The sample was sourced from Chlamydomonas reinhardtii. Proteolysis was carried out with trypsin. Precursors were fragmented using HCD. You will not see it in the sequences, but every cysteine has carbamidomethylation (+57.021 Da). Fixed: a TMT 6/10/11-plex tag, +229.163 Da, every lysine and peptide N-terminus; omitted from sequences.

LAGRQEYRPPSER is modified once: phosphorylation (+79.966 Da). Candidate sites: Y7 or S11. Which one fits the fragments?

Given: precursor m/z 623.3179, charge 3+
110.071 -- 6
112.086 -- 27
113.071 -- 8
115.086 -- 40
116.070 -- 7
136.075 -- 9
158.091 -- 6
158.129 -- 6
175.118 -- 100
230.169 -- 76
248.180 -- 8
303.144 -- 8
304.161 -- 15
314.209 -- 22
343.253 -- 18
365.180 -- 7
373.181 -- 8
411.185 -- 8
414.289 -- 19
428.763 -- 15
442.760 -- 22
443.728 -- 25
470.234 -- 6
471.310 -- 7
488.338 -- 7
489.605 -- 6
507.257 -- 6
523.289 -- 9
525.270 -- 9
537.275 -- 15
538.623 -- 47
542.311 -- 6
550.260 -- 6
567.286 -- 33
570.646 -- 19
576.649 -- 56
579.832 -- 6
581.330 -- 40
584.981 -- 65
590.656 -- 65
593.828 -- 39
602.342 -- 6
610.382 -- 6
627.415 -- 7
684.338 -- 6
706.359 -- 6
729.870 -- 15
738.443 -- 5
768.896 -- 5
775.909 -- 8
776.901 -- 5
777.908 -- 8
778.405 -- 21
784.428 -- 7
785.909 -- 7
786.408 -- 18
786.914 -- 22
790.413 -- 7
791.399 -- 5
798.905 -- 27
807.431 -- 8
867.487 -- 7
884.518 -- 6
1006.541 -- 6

The modification must be on S11, not on Y7, to fit y6++ at 411.185 and b8++ at 602.342. The modification sits at S11, so the peptide is LAGRQEYRPPS(+79.97)ER.

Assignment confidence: 99%
Matched peaks:
- y1, 175.12
- y2, 304.16
- y6++, 411.19
- b1, 343.25
- b2, 414.29
- b3, 471.31
- b4, 627.42
- b4++, 314.21
- b6, 884.52
- b6++, 442.76
- b8++, 602.34
- y1-NH3, 158.09
- y3-H3PO4, 373.18
- y4-H3PO4, 470.23
- y5-H3PO4, 567.29
- y7-H3PO4++, 443.73
- b4-NH3, 610.38
- b5-NH3, 738.44
- b6-NH3, 867.49
- b8-NH3++, 593.83
- parent-H3PO4+++, 590.66
- immonium R-NH3, 112.09
- immonium Y, 136.08
- tag ion, 230.17